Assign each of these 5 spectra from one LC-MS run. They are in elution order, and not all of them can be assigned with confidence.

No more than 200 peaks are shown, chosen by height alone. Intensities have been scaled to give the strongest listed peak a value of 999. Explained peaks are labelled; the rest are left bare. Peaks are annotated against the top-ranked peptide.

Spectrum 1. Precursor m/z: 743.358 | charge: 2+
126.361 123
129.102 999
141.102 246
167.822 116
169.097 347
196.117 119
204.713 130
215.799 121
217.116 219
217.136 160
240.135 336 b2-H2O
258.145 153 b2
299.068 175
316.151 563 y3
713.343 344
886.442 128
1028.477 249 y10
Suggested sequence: KEEAPATEGEKPAE, probability 0.60

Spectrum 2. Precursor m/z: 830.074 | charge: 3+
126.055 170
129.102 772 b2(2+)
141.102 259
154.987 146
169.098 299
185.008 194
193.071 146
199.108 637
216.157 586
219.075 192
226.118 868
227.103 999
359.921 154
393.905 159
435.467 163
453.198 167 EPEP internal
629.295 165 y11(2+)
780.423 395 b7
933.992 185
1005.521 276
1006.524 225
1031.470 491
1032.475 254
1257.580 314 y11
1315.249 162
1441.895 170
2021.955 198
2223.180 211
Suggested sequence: KKEPEPAPQPEPEPEDEETIAK, probability 0.60

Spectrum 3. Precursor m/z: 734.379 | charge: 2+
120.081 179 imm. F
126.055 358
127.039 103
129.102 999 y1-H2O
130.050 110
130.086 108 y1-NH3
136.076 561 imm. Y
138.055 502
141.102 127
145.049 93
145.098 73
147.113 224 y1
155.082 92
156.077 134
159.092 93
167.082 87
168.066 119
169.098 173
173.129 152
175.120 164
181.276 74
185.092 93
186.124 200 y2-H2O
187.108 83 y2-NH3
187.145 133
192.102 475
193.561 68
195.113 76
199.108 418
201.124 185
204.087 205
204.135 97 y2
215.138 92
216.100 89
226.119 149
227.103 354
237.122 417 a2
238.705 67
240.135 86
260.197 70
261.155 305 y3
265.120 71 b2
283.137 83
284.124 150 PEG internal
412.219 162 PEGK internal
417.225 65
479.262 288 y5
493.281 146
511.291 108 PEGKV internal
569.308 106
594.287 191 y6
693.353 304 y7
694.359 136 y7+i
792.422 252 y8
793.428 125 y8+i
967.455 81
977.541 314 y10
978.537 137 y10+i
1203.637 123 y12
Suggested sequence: YTPEGKVVDFAGGK, probability 0.99
PTMs: none
Elemental formula: C67H102N16O21
Calculated monoisotopic mass: 1466.7405 Da
Bond coverage: 9 of 13
Order taken from the database: Y1-T2, P3-E4, G5-K6, F10-A11

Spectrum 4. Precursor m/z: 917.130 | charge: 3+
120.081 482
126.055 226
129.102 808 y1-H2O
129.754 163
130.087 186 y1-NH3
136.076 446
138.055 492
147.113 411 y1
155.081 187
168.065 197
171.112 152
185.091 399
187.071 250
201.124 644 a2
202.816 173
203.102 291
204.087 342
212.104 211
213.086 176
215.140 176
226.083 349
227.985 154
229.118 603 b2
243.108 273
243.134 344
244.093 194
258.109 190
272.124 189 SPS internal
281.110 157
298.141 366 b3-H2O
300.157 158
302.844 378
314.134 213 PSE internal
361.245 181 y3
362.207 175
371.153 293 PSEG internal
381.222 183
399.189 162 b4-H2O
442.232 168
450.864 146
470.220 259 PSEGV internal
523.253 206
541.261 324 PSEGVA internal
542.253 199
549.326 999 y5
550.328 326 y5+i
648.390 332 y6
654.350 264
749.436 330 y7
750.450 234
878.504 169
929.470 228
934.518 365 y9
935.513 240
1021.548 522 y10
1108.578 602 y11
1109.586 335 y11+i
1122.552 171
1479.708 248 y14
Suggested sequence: VESTSPSEGVAIIENQSSGQTVSTTLK, probability 0.90
PTMs: none
Elemental formula: C114H193N31O47
Calculated monoisotopic mass: 2748.3665 Da
Bond coverage: 10 of 26
Order taken from the database: V1-E2, S3-I13, E14-Q16, G19-Q20, S23-T24, T25-L26

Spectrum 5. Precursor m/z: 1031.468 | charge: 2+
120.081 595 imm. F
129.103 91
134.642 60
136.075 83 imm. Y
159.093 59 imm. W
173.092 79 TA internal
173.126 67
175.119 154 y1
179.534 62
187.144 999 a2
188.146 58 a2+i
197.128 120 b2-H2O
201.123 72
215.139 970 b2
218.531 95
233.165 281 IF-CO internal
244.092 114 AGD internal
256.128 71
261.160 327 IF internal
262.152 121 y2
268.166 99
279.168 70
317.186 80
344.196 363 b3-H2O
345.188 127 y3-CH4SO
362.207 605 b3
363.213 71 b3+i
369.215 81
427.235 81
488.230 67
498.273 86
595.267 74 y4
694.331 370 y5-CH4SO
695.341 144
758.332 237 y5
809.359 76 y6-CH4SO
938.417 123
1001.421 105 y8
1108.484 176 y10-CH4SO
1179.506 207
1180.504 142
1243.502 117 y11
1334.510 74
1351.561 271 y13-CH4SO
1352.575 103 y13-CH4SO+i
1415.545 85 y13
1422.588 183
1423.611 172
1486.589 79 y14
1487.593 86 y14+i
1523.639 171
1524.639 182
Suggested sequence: TIFLTAGDAGNGADYWM(ox)SR, probability 0.98
PTMs: oxidation on M17
Elemental formula: C90H132N24O30S
Calculated monoisotopic mass: 2060.9262 Da
Bond coverage: 10 of 18
Order taken from the database: T1-I2, L4-T5, G7-D8, A9-N11, G12-D14, W16-M17

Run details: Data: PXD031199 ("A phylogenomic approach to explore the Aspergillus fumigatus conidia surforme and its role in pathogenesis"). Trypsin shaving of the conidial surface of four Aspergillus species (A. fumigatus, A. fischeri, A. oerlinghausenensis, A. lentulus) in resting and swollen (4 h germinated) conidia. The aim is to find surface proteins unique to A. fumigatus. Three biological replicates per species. Trypsin shaving of 1e9 conidia for 5 min at 37 C, filtered, acidified, dried; nanoLC (C18, 90 min gradient) on Q Exactive HF, Top15 DDA, positive mode. Experimental condition: material: conidial surface peptides (trypsin shaving); medium: potato dextrose agar. Enzymatic digestion was performed using trypsin. MS used: Q Exactive HF.